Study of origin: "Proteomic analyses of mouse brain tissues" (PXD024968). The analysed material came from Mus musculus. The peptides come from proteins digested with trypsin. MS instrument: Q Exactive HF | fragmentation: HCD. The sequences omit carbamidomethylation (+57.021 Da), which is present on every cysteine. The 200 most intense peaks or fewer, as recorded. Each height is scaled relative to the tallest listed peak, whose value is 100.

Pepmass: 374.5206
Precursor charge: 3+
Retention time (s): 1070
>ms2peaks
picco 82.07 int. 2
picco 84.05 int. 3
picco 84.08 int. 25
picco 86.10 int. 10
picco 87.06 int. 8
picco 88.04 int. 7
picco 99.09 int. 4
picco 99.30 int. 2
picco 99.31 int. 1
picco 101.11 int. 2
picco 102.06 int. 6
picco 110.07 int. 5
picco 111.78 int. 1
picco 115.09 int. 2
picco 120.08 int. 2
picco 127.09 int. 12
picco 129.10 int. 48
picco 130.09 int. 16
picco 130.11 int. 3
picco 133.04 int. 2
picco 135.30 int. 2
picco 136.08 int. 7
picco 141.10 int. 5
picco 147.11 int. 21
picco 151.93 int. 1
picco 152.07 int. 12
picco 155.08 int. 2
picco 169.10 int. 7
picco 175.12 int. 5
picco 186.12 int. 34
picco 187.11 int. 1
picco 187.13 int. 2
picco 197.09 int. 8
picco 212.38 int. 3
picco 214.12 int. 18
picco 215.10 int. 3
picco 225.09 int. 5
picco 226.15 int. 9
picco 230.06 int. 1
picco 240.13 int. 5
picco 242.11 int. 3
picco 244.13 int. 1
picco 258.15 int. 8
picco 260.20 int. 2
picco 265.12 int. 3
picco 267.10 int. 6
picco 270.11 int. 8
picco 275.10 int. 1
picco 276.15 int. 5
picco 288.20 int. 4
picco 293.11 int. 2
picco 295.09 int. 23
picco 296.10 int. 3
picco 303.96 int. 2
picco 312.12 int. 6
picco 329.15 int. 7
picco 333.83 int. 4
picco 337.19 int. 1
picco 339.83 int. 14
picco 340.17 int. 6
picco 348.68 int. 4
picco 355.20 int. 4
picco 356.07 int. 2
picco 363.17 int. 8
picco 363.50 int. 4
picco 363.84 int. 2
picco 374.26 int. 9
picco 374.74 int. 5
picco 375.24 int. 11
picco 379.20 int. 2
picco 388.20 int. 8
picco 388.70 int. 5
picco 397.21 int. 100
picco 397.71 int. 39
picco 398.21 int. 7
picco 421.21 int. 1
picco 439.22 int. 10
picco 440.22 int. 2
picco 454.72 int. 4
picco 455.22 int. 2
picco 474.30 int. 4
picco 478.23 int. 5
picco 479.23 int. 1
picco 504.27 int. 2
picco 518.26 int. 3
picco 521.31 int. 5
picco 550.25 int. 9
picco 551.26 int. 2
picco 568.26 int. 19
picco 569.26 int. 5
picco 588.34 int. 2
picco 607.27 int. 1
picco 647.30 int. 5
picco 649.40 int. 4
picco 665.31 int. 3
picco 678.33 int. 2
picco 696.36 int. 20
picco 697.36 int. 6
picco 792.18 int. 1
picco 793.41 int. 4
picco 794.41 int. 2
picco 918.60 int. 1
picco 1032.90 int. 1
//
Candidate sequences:
1. NVDPKEYEK (firm, 99%)
Theoretical neutral mass: 1120.5401 Da
Share of listed intensity explained: 68%
Backbone bonds with an ion: 7 of 8
Measured neutral mass: 1120.540 Da
Fragment ions: y(6)++ = 397.21, y(1)-H2O+ = 129.10, y(6)++ isotope = 397.71, a(2)+ = 186.12, K-NH3 immonium = 84.08, y(1)+ = 147.11, y(5)+ = 696.36, y(4)+ = 568.26, b(2)+ = 214.12, y(1)-NH3+ = 130.09, y(3)+ = 439.22, PK internal = 226.15, y(4)-H2O+ = 550.25, y(2)-H2O+ = 258.15, a(1)+ = 87.06, y(6)-H2O++ = 388.20, b(2)-NH3+ = 197.09, Y immonium = 136.08, y(6)++ 2nd isotope = 398.21, D immonium = 88.04, b(3)+ = 329.15, b(3)-NH3+ = 312.12, y(5)+ isotope = 697.36, E immonium = 102.06, PKEYE internal = 647.30, y(6)-H2O++ isotope = 388.70, y(4)+ isotope = 569.26, y(2)+ = 276.15, PKE internal = 355.20, y(6)+ = 793.41, y(5)++ = 348.68, y(7)++ = 454.72, VD internal = 215.10, y(1)-H2O+ isotope = 130.11, E-H2O immonium = 84.05, PKEY internal = 518.26, EY-CO internal = 265.12, a(2)+ isotope = 187.13, y(7)++ isotope = 455.22, y(4)-H2O+ isotope = 551.26, K immonium = 101.11, EY internal = 293.11, y(6)+ isotope = 794.41, EY-H2O internal = 275.10, VD-CO internal = 187.11, PKE-H2O internal = 337.19, y(3)-H2O+ = 421.21